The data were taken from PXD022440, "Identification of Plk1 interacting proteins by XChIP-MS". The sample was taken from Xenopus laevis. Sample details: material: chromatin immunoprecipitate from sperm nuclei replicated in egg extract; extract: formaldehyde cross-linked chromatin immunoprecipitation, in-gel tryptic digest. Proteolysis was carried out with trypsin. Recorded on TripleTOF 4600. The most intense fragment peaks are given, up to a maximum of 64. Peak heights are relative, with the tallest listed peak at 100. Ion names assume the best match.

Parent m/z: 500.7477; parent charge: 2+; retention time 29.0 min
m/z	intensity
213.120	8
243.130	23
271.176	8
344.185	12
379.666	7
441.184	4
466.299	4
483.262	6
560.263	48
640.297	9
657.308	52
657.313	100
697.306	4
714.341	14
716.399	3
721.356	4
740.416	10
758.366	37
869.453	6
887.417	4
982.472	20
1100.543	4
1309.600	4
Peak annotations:
ion	m/z
y4	560.26
y5 +P	657.31
y6 +T	758.37
y7 +E	887.42
b2 +IE	243.13
b3 +T	344.19
y5-NH3	640.30
Possible identities:
  IETPPC[Carbamidomethyl]QR | 0.99
Mods: carbamidomethylation on C6
Calculated monoisotopic mass: 999.4808 Da
Backbone bonds with an ion: 4 of 7
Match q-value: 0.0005
Neutral mass: 999.481 Da
Order not fixed by the main ion series: P5-R8